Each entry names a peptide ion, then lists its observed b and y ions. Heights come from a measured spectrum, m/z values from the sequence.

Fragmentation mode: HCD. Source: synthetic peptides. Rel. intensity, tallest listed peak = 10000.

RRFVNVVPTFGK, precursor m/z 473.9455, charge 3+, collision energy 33
535.317 / 10000 (b9²⁺)
436.267 / 9302 (b7²⁺)
204.134 / 6001 (y2)
637.362 / 3999 (b11²⁺)
386.732 / 3899 (b6²⁺)
147.113 / 3601 (y1)
549.303 / 3101 (y5)
484.793 / 2500 (b8²⁺)
608.851 / 2400 (b10²⁺)
351.203 / 2300 (y3)
871.526 / 1899 (b7)
337.198 / 1300 (b5²⁺)
772.458 / 800 (b6)
452.250 / 600 (y4)
648.372 / 500 (y6)
275.155 / 400 (y5²⁺)
157.108 / 200 (b2²⁺)
673.389 / 200 (b5)
230.643 / 100 (b3²⁺)

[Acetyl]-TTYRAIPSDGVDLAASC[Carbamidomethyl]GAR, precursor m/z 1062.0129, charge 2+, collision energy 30
1047.510 / 10000 (b9)
1076.515 / 9102 (y11)
805.398 / 5400 (y8)
1318.627 / 3301 (b12)
1375.627 / 2500 (y14)
748.399 / 2000 (b6)
564.278 / 900 (b4)
175.119 / 700 (y1)
688.317 / 500 (y14²⁺)
1559.748 / 500 (y16)
550.240 / 400 (y5)
920.425 / 400 (y9)
635.315 / 300 (b5)
939.960 / 300 (y18²⁺)
1203.600 / 300 (b11)
1488.711 / 300 (y15)
303.178 / 200 (y3)
408.177 / 200 (b3)
463.208 / 200 (y4)
621.277 / 200 (y6)
692.314 / 200 (y7)
858.428 / 200 (y17²⁺)
990.484 / 200 (y19²⁺)
1431.711 / 200 (b13)
1502.749 / 200 (b14)
1573.786 / 200 (b15)

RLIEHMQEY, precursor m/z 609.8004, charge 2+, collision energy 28
519.263 / 10000 (b8²⁺)
454.742 / 8501 (b7²⁺)
649.378 / 4900 (b5)
780.419 / 4600 (b6)
325.193 / 2600 (b5²⁺)
512.319 / 2000 (b4)
390.713 / 1801 (b6²⁺)
908.477 / 1600 (b7)
182.081 / 1300 (y1)
383.277 / 700 (b3)
439.182 / 700 (y3)
707.282 / 600 (y5)
570.223 / 400 (y4)
311.124 / 300 (y2)
836.324 / 200 (y6)
1037.520 / 200 (b8)
949.408 / 100 (y7)

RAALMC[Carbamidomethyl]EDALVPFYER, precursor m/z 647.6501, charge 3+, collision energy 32
711.346 / 10000 (y5)
1018.444 / 3601 (b9)
1131.529 / 2500 (b10)
356.177 / 2100 (y5²⁺)
947.407 / 1899 (b8)
810.414 / 1801 (y6)
543.307 / 1500 (b5)
175.119 / 900 (y1)
474.207 / 900 (b8²⁺)
614.293 / 900 (y4)
923.499 / 900 (y7)
412.267 / 700 (b4)
467.225 / 600 (y3)
703.338 / 600 (b6)
1230.597 / 600 (b11)
509.726 / 500 (b9²⁺)
832.380 / 300 (b7)
994.536 / 300 (y8)
352.173 / 200 (b6²⁺)
1109.563 / 200 (y9)
299.183 / 100 (b3)
416.694 / 100 (b7²⁺)

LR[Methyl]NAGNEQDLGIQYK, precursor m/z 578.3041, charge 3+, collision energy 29
608.340 / 10000 (y5)
836.451 / 7402 (y7)
640.353 / 5898 (b6)
721.424 / 4399 (y6)
769.395 / 4399 (b7)
385.201 / 3201 (b7²⁺)
526.310 / 2900 (b5)
1012.481 / 2700 (b9)
506.744 / 2300 (b9²⁺)
310.176 / 2200 (y2)
438.235 / 2100 (y3)
964.510 / 1801 (y8)
469.288 / 1400 (b4)
551.319 / 1400 (y4)
320.680 / 900 (b6²⁺)
449.230 / 800 (b8²⁺)
147.113 / 700 (y1)
897.454 / 600 (b8)
361.216 / 500 (y6²⁺)
398.251 / 500 (b3)
1182.586 / 500 (b11)
591.797 / 400 (b11²⁺)
284.208 / 300 (b2)
482.759 / 300 (y8²⁺)
563.286 / 200 (b10²⁺)
1093.552 / 200 (y9)

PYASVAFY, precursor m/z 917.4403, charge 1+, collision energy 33
332.160 / 10000 (b3)
261.123 / 7202 (b2)
419.193 / 6099 (b4)
589.298 / 2000 (b6)
518.261 / 1500 (b5)
182.081 / 1100 (y1)
400.187 / 200 (y3)

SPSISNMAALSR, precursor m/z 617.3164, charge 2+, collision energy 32
849.425 / 10000 (y8)
1049.541 / 3999 (y10)
185.092 / 3501 (b2)
762.393 / 2700 (y7)
272.124 / 2400 (b3)
517.309 / 2200 (y5)
962.509 / 2000 (y9)
573.800 / 1700 (y11²⁺)
648.350 / 1600 (y6)
446.272 / 1200 (y4)
262.151 / 700 (y2)
375.235 / 600 (y3)
385.208 / 500 (b4)
175.119 / 400 (y1)
472.240 / 200 (b5)
717.324 / 100 (b7)

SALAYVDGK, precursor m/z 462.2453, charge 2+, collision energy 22
652.330 / 10000 (y6)
765.414 / 6899 (y7)
581.293 / 6602 (y5)
383.211 / 5801 (y7²⁺)
159.076 / 4700 (b2)
272.160 / 4500 (b3)
343.198 / 1700 (b4)
418.230 / 1600 (y4)
319.161 / 1500 (y3)
204.134 / 900 (y2)
147.113 / 500 (y1)
506.261 / 400 (b5)
418.729 / 300 (y8²⁺)
836.451 / 300 (y8)
605.329 / 100 (b6)

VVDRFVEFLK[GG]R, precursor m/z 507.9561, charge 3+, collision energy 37
711.896 / 10000 (y10²⁺)
662.362 / 9399 (y9²⁺)
677.409 / 5000 (y4)
604.849 / 3701 (y8²⁺)
530.341 / 3501 (y3)
806.452 / 3201 (y5)
845.452 / 3101 (b7)
175.119 / 2900 (y1)
417.257 / 2800 (y2)
617.341 / 2600 (b5)
716.409 / 1600 (b6)
470.272 / 1500 (b4)
1052.589 / 1100 (y7)
199.144 / 800 (b2)
905.520 / 800 (y6)
992.520 / 700 (b8)
674.375 / 300 (b10²⁺)
235.640 / 200 (b4²⁺)
265.674 / 200 (y3²⁺)
309.174 / 200 (b5²⁺)
339.208 / 200 (y4²⁺)

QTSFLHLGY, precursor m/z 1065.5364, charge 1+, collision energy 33
489.246 / 10000 (y4)
714.357 / 8198 (b6)
827.441 / 4099 (b7)
464.214 / 2000 (b4)
577.298 / 2000 (b5)
602.330 / 1801 (y5)
884.462 / 1600 (b8)
230.114 / 1400 (b2)
317.146 / 800 (b3)
836.430 / 800 (y7)
749.398 / 600 (y6)
352.187 / 500 (y3)
182.081 / 400 (y1)
239.103 / 300 (y2)